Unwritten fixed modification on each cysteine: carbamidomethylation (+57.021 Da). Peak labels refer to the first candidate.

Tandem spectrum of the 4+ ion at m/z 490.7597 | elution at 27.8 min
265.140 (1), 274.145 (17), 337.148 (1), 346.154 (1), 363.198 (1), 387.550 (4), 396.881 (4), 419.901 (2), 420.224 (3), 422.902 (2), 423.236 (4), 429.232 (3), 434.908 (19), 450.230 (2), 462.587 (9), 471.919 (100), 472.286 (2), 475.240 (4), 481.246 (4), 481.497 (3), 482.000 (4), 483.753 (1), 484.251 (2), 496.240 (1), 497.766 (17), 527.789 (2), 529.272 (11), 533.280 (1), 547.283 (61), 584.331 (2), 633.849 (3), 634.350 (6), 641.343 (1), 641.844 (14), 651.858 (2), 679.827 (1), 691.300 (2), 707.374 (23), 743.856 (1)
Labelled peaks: 265.140: y5-H2O 2+; 274.145: y5 2+; 363.198: y3; 396.881: b11 3+; 420.224: int. PPPQ; 429.232: b12 3+; 450.230: y4; 471.919: b13 3+; 475.240: y9-NH3 2+; 483.753: y9 2+; 497.766: b9 2+; 529.272: y5-H2O; 533.280: b15 3+; 547.283: y5; 707.374: b13 2+
Top hit: RPAPARPTM(ox)PPPQPSSTR
Estimated confidence: strong, 90%
Alternatives: none in contention
Chemical formula: C83H138N28O25S
Mass error: -0.6 ppm
Intensity explained: 73%
Cleavages seen: 6 of 17
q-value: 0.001
Precursor neutral mass: 1959.010 Da
Residues whose order the peaks leave open: R1-M9, S16-R18

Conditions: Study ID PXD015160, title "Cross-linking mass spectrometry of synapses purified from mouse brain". Sample organism: Mus musculus. Experimental condition: material: hippocampal synaptosomes; treatment: DSSO cross-linking. The sample was digested using trypsin. Acquisition details: instrument LTQ Orbitrap, fragmentation CID.